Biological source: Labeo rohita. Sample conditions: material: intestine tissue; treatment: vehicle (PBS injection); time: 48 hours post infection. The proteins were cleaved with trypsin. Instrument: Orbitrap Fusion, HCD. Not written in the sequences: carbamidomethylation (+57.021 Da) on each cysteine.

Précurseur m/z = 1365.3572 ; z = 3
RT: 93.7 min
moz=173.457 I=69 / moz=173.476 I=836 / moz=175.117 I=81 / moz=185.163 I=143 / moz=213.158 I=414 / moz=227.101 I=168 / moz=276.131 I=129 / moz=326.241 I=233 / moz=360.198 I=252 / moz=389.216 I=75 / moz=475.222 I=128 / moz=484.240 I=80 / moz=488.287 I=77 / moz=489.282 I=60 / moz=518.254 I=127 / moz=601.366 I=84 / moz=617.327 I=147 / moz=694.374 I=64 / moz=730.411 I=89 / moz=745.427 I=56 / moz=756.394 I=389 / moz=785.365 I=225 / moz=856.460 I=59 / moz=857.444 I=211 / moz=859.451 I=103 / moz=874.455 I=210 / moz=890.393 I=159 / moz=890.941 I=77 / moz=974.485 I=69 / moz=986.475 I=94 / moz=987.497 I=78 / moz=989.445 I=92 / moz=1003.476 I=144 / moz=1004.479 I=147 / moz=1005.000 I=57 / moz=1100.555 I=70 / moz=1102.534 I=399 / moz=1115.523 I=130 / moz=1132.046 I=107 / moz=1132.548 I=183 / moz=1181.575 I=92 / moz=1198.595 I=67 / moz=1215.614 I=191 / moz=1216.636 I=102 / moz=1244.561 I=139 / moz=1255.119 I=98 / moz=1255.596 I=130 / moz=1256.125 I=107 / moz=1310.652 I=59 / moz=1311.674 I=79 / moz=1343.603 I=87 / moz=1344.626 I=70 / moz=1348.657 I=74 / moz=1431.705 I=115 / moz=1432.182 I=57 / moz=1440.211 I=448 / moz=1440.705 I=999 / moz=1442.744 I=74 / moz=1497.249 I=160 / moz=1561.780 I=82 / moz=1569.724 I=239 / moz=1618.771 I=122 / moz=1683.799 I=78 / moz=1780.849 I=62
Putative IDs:
1. VLIFQEENEIPSSVFVKEPEPLPEVEEETPAIDANR, probability 99%
Elemental formula: C183H285N43O63 | Theoretical neutral mass: 4093.0419 Da | Error: +1.9 ppm | Matched intensity: 65% | Backbone bonds with an ion: 21 of 35 | Protein match: Serum deprivation-response-like protein (ROHU_015593, A0A498NNQ1) | Residues: 178-213 | Taxon: Labeo rohita | Order not fixed by the main ion series: V1-L2, F4-Q5, N8-E9, P11-V14, K17-E18, P19-L22, E24-V25, P30-I32, A34-N35
Peak labels:
moz=173.457 I=69 assignment=? / moz=173.476 I=836 assignment=? / moz=175.117 I=81 assignment=y1+ / moz=185.163 I=143 assignment=a2+ / moz=213.158 I=414 assignment=b2+ / moz=227.101 I=168 assignment=int EP / moz=276.131 I=129 assignment=int FQ / moz=326.241 I=233 assignment=b3+ / moz=360.198 I=252 assignment=y3+ / moz=389.216 I=75 assignment=int IFQ / moz=475.222 I=128 assignment=y4+ / moz=484.240 I=80 assignment=? / moz=488.287 I=77 assignment=? / moz=489.282 I=60 assignment=? / moz=518.254 I=127 assignment=int IFQE / moz=601.366 I=84 assignment=b5+ / moz=617.327 I=147 assignment=int PSSVFV / moz=694.374 I=64 assignment=? / moz=730.411 I=89 assignment=b6+ / moz=745.427 I=56 assignment=? / moz=756.394 I=389 assignment=y7+ / moz=785.365 I=225 assignment=y14++ / moz=856.460 I=59 assignment=? / moz=857.444 I=211 assignment=y8+ / moz=859.451 I=103 assignment=b7+ / moz=874.455 I=210 assignment=? / moz=890.393 I=159 assignment=? / moz=890.941 I=77 assignment=? / moz=974.485 I=69 assignment=? / moz=986.475 I=94 assignment=y9+ / moz=987.497 I=78 assignment=? / moz=989.445 I=92 assignment=? / moz=1003.476 I=144 assignment=y18++ / moz=1004.479 I=147 assignment=? / moz=1005.000 I=57 assignment=? / moz=1100.555 I=70 assignment=? / moz=1102.534 I=399 assignment=b9+ / moz=1115.523 I=130 assignment=y10+ / moz=1132.046 I=107 assignment=y20++ / moz=1132.548 I=183 assignment=y20++ isotope / moz=1181.575 I=92 assignment=y21++ / moz=1198.595 I=67 assignment=b10-NH3+ / moz=1215.614 I=191 assignment=b10+ / moz=1216.636 I=102 assignment=? / moz=1244.561 I=139 assignment=y11+ / moz=1255.119 I=98 assignment=y22++ / moz=1255.596 I=130 assignment=? / moz=1256.125 I=107 assignment=? / moz=1310.652 I=59 assignment=? / moz=1311.674 I=79 assignment=b23++ / moz=1343.603 I=87 assignment=? / moz=1344.626 I=70 assignment=? / moz=1348.657 I=74 assignment=? / moz=1431.705 I=115 assignment=y26-NH3++ / moz=1432.182 I=57 assignment=? / moz=1440.211 I=448 assignment=y26++ / moz=1440.705 I=999 assignment=y26++ isotope / moz=1442.744 I=74 assignment=? / moz=1497.249 I=160 assignment=? / moz=1561.780 I=82 assignment=? / moz=1569.724 I=239 assignment=y14+ / moz=1618.771 I=122 assignment=? / moz=1683.799 I=78 assignment=? / moz=1780.849 I=62 assignment=?